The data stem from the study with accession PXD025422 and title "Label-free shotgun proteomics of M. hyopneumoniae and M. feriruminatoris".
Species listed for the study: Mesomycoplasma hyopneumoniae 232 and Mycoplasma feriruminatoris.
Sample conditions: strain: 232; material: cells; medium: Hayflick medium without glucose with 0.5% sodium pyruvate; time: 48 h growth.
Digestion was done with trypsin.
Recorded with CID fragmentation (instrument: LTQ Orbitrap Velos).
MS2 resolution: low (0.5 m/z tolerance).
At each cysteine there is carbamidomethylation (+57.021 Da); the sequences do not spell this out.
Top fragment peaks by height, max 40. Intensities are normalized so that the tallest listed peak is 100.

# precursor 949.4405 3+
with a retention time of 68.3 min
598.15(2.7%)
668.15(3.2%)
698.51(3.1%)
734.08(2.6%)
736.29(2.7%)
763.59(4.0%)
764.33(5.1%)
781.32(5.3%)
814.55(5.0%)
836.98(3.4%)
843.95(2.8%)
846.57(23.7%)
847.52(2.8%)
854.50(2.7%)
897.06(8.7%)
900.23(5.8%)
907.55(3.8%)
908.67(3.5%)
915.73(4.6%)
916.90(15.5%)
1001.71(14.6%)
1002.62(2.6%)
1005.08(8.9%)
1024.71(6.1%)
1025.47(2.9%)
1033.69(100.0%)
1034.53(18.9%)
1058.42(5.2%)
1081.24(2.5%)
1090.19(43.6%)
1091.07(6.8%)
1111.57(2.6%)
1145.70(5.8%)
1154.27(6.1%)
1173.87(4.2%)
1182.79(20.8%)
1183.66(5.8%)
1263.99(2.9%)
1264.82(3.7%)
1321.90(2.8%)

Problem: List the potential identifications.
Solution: GFDYGQIGDTTPQASNPQDRVGM(ox)TFK
Assignment confidence: very strong, 99%
Also possible: none found

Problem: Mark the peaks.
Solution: b6 at 668.15, y13²⁺ at 734.08, b7 at 781.32, y15²⁺ at 846.57, y7 at 854.50, y16²⁺ at 897.06, y18²⁺ at 1005.08, y19²⁺ at 1033.69, y20²⁺ at 1090.19, y21²⁺ at 1154.27, y22²⁺ at 1182.79, y24²⁺ at 1321.90

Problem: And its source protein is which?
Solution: P110 membrane protein (p110, Q600G1, Mesomycoplasma hyopneumoniae), residues 1353 to 1378.